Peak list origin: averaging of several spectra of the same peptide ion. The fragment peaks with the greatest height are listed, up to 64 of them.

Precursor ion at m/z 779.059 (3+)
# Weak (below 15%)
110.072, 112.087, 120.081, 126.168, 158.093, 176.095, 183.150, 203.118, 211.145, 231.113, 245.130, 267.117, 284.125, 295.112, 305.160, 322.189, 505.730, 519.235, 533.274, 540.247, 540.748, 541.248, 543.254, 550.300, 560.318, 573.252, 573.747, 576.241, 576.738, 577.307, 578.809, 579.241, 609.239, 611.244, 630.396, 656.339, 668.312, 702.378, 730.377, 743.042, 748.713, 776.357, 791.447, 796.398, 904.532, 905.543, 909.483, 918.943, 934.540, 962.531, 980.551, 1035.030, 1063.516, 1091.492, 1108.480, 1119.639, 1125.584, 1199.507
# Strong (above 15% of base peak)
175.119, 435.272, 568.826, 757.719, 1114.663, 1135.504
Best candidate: M(ox)FENITAAPAD(co2)PILGLADLFR
Assignment confidence: 90%
Runners-up: none close
PTMs: oxidation on M1 and carboxylation on D11 | Calculated monoisotopic mass: 2334.1566 Da | Backbone bonds with an ion: 8 of 20 | Protein's organism: Escherichia coli
Explained peaks:
112.087 immonium R-17
120.081 immonium F
158.093 y1-17
175.119 y1
231.113 b2-64
267.117 a2
295.112 b2
305.160 y2-17
322.189 y2
435.272 y3
533.274 y4-17
550.300 y4
757.719 prec-64(3+)
791.447 y7
904.532 y8
905.543 y8 13C
1114.663 y10

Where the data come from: Species of origin: Escherichia coli. Fragmentation = HCD.